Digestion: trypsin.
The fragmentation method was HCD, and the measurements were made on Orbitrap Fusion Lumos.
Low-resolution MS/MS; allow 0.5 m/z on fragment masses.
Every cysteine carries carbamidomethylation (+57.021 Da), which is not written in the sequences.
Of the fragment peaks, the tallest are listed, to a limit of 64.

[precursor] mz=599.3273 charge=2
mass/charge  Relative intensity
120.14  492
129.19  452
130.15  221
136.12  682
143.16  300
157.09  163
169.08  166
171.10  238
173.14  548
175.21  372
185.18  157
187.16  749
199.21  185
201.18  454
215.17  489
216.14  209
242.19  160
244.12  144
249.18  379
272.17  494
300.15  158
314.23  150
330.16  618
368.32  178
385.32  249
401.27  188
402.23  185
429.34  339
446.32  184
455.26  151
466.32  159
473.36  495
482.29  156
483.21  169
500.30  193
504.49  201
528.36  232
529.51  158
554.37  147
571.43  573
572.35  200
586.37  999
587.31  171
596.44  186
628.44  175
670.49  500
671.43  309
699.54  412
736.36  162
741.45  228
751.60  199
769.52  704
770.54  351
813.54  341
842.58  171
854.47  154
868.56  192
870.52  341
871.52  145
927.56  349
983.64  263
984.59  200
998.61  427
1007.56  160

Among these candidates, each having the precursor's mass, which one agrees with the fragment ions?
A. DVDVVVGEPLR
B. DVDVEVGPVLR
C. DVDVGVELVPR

Chosen: A (DVDVVVGEPLR). Number of matched b and y ions: 12 for A, 8 for B and 9 for C.

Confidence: almost certain
Identified fragments:
175.21 y1
187.16 a2
215.17 b2
330.16 b3
368.32 y3-NH3
385.32 y3
401.27 a4
429.34 b4
528.36 b5
554.37 y5-NH3
571.43 y5
572.35 y5 M+1
670.49 y6
769.52 y7
770.54 y7 M+1
813.54 b8
868.56 y8
983.64 y9
984.59 y9 M+1